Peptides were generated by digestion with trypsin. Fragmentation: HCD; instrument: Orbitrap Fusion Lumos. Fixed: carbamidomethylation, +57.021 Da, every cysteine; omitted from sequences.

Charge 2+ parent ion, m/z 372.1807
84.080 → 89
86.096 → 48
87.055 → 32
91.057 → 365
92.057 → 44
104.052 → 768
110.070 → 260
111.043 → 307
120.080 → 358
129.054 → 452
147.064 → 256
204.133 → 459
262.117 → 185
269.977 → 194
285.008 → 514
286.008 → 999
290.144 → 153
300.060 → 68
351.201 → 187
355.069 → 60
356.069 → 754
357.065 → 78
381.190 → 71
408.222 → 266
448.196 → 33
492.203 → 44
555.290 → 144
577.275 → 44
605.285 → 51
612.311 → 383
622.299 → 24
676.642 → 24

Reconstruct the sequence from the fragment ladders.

The precursor ion (m/z 372.1807, charge 2+) has a neutral mass of 742.347 Da.

Start at 19.018 (water plus a proton) and follow the y series from the C-terminus:
y2 204.133: +185.115 = possibly G + K (order not shown)
y3 351.201: +147.068 = F
y4 408.222: +57.021 = G
y5 555.290: +147.068 = F
y6 612.311: +57.021 = G
MH+ minus the last y ion: 131.04 = M

Partial sequence: MGFGF[gap 185.115].

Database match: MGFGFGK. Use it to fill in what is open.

GK accounts for the 185.115 gap (calc. 185.116).
Total: 742.347 Da calculated, 742.347 Da from the precursor.

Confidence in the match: 99%
Matched peaks: immonium K-NH3 = 84.080, immonium M = 104.052, immonium F = 120.080, y2 = 204.133, int(GFG) = 262.117, y3 = 351.201, y4 = 408.222, y5 = 555.290, y6 = 612.311